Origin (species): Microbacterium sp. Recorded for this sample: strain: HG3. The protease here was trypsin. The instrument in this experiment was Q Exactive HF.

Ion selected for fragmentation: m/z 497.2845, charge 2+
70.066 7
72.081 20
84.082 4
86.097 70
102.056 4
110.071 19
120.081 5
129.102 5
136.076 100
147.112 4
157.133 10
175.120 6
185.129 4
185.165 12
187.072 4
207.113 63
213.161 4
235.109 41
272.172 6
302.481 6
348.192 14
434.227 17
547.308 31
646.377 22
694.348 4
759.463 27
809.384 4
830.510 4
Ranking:
1. YALVIGTEK, 99%
Modifications: none
Precursor error: +0.2 ppm
Bonds covered: 6 of 8
Measured neutral mass: 992.554 Da
Residues whose order the peaks leave open: G6-E8
Ions assigned: y1 (147.112), y4 (434.227), y5 (547.308), y6 (646.377), y7 (759.463), y8 (830.510), b2 (235.109), b3 (348.192), y1-18 (129.102), a2 (207.113), internal-AL-28 (157.133), internal-AL (185.129), internal-LV-28 (185.165), internal-LV (213.161), imm(V) (72.081), imm(K-17) (84.082), imm(L/I) (86.097), imm(E) (102.056), imm(Y) (136.076)